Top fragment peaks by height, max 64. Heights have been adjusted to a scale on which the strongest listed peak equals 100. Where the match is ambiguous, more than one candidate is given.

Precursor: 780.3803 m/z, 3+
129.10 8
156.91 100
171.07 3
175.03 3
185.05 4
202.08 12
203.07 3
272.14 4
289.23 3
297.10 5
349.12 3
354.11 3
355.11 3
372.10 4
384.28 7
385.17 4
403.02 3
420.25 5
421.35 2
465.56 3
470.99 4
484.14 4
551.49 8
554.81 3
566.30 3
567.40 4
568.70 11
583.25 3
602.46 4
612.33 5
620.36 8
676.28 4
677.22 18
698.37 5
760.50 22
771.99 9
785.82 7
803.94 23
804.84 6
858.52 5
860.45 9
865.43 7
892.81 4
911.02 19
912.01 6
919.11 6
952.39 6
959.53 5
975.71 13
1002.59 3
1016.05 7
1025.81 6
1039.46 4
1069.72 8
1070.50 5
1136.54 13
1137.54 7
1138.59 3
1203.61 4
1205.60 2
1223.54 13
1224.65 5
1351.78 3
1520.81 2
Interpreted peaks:
* 349.12 = y(3) +SSR
* 420.25 = y(4) +A
* 620.36 = y(6) +SI
* 677.22 = y(7) +G
* 865.43 = y(9) +ST
* 952.39 = y(10) +S
* 1136.54 = y(12) +PS
* 568.70 = y(12)++
* 1223.54 = y(13) +S
* 612.33 = y(13)++
* 1351.78 = y(14) +K
* 676.28 = y(14)++
* 760.50 = y(16)++ +PA
* 803.94 = y(17)++ +S
* 911.02 = y(19)++ +TL
* 975.71 = y(20)++ +E
* 1069.72 = y(22)++ +ST
* 202.08 = b(2) +SN
* 289.23 = b(3) +S
* 1203.61 = b(12)
* 156.91 = y(1)-H2O
* 1205.60 = y(13)-H2O
* 185.05 = b(2)-NH3
* 272.14 = b(3)-NH3
* 372.10 = b(4)-H2O
* 860.45 = y(18)++ or b(18)++
* 1137.54 = y(12) isotope
* 1224.65 = y(13) isotope
Suggested sequence: SNSTETLSPAKSPSSSTGSIASSR - 0.99
Modifications: none
Theoretical neutral mass: 2338.1248 Da
Bond coverage: 15 of 23
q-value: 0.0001
Source protein: Disintegrin and metalloproteinase domain-containing protein 22 (Adam22, Q9R1V6)
Taxon: Mus musculus

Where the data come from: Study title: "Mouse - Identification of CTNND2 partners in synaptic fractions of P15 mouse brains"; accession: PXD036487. Origin (species): Mus musculus. The sample: strain: Swiss; material: brain synaptic membrane fraction; time: postnatal day 15. The digesting enzyme was trypsin. The peptide ions were fragmented by HCD; the mass spectrometer was Orbitrap Fusion. The fragment scans are low resolution (about ±0.5 m/z).